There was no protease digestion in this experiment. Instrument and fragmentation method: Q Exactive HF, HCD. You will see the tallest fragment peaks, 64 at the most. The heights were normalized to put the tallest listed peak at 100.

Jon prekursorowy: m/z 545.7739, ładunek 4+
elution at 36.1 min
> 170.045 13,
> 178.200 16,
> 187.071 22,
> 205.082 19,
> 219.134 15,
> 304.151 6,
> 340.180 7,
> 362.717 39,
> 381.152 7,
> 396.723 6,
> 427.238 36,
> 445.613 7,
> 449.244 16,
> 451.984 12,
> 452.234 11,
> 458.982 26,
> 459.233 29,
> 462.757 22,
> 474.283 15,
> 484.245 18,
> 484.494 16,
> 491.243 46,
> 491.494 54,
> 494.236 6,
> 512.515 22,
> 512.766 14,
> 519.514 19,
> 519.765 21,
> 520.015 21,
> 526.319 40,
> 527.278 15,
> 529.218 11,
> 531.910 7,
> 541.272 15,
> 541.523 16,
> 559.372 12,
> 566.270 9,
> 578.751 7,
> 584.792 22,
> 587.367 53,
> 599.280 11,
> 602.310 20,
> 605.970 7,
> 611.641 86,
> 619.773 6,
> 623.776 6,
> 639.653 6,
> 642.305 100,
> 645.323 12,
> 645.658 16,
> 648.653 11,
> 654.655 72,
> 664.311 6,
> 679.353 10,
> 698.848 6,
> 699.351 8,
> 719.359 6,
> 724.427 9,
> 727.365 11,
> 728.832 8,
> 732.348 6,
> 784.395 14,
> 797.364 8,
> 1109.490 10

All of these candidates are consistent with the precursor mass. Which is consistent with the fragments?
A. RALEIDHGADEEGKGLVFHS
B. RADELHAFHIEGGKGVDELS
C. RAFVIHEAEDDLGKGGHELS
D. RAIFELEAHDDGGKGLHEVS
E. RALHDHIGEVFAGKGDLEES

Which one? C, RAFVIHEAEDDLGKGGHELS.

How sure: very strong
Labelled peaks:
ion	m/z
b11(2+)	642.305
b17(3+)	611.641
b18(3+)	654.655
b5	587.367
b6(2+)	362.717
b7(2+)	427.238
b10(2+)	584.792
b8(2+)	462.757
y9(2+)	449.244
prec-NH3(4+)	541.523
y2	219.134
b9(2+)	527.278
b4	474.283
prec-H2O(4+)	541.272
y8	784.395
a5	559.372
y6	599.280
prec(3+)	727.365
b6	724.427
y14(2+)	728.832
y15(2+)	797.364
b12(2+) 13C	699.351
int. GGHE	381.152
y15(3+)	531.910
b12(2+)	698.848
y13(2+)	664.311